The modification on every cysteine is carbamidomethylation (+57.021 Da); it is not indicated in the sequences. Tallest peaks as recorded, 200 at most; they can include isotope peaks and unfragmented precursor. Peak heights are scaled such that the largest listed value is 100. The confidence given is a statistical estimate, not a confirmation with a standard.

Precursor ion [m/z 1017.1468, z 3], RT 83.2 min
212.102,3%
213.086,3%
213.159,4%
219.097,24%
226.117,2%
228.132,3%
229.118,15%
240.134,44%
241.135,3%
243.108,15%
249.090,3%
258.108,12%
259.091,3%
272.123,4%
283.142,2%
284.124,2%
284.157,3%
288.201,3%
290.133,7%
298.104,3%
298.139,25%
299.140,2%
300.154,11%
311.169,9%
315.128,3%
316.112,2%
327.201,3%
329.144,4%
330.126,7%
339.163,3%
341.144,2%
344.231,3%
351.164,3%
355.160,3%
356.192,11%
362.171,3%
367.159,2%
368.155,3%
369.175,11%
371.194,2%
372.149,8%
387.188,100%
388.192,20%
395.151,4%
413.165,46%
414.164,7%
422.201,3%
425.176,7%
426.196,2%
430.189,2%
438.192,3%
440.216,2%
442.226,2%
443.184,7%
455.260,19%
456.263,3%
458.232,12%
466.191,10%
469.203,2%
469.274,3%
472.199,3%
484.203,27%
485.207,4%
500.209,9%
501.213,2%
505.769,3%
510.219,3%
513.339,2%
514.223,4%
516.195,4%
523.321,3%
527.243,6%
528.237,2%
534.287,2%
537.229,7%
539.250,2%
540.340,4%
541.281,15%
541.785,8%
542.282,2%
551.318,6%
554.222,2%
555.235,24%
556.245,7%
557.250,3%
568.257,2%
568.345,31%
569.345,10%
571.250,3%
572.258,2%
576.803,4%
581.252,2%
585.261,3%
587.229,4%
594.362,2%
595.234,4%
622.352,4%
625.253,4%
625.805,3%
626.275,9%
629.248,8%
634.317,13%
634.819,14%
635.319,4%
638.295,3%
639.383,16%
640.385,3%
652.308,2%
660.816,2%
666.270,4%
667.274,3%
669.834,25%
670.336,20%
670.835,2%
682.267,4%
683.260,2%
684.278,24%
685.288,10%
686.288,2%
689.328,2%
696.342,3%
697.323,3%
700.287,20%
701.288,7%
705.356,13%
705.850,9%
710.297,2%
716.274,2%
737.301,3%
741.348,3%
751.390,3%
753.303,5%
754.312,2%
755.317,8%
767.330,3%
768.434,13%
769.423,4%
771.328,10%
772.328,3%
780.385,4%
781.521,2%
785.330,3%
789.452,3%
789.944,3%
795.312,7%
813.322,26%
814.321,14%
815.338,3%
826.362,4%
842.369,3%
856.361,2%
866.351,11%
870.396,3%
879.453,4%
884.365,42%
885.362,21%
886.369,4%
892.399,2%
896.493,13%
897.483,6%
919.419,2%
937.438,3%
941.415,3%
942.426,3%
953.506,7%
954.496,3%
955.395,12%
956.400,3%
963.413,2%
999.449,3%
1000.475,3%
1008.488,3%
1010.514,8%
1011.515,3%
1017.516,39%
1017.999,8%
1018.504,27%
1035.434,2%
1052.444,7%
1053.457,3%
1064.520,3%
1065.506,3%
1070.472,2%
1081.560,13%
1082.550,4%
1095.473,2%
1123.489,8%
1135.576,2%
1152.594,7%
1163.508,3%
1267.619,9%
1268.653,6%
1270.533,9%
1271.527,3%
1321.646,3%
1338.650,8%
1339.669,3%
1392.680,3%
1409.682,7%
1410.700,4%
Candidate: VLNQIAEQGGAADAAVEAAPAEDAAEEAPAAE (99%)
Modifications: none
Precursor error: +0.8 ppm
Explained intensity: 46%
Backbone bonds with an ion: 19 of 31
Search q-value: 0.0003
Measured neutral mass: 3048.419 Da
Fragment matches:
b2	213.159
y2	219.097
internal AAP	240.134
internal AAP iso1	241.135
internal QGG	243.108
internal AAD	258.108
y3-H2O	272.123
y3	290.133
internal AED-H2O	298.104
internal PAE	298.139
internal PAE iso1	299.140
internal AVE	300.154
internal AAPA	311.169
internal EQG	315.128
internal AED	316.112
b3	327.201
internal AEQ	329.144
internal AEE	330.126
internal LNQ	356.192
y4-H2O	369.175
internal AAVE	371.194
internal EQGG	372.149
y4	387.188
y4 iso1	388.192
internal PAED	413.165
y5-H2O	440.216
internal QIAE	442.226
b4	455.260
b4 iso1	456.263
y5	458.232
internal LNQI	469.274
internal PAEDA	484.203
internal PAEDA iso1	485.207
b5-NH3	551.318
internal PAEDAA	555.235
b5	568.345
b5 iso1	569.345
b6-NH3	622.352
b6	639.383
b6 iso1	640.385
b7-NH3	751.390
b7	768.434
b8-NH3	879.453
b8	896.493
b9	953.506
y10-H2O	955.395
y10-H2O iso1	956.400
b10	1010.514
b10 iso1	1011.515
b11-NH3	1064.520
b11	1081.560
b12-NH3	1135.576
b12	1152.594
b13	1267.619
y13	1270.533
y13 iso1	1271.527
b14-NH3	1321.646
b14	1338.650
b15-NH3	1392.680
b15	1409.682

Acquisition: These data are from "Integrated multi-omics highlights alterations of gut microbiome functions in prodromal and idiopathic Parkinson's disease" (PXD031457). Sample details: organism: human gut metagenome; material: feces. enzyme=trypsin. Mass spectrometer: Q Exactive HF.